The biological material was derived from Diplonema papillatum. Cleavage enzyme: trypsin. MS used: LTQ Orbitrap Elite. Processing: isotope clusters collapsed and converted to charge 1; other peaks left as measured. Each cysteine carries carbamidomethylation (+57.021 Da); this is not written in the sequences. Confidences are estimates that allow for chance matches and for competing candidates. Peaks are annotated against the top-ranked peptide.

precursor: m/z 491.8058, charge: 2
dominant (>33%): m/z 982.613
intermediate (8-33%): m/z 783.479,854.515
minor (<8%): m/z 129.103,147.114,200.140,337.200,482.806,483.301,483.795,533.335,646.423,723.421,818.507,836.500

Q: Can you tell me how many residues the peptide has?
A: Its length is 9 residues.

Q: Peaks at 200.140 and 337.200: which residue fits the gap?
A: Between the peaks lies a gap of 137.060, matching histidine (H), for which the residue mass is 137.059.

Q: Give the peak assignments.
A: [(147.114, "y1"), (533.335, "y5"), (646.423, "y6"), (783.479, "y7"), (854.515, "y8"), (200.140, "b2"), (337.200, "b3"), (723.421, "b7"), (836.500, "b8"), (129.103, "y1-H2O"), (482.806, "p-H2O(2+)"), (483.301, "p-NH3(2+)"), (982.613, "p")]

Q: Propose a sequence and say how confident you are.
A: {"KAHLSVSIK": "confident"}

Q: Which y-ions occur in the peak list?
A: y1, y5, y6, y7 and y8.

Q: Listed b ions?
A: b2, b3, b7 and b8.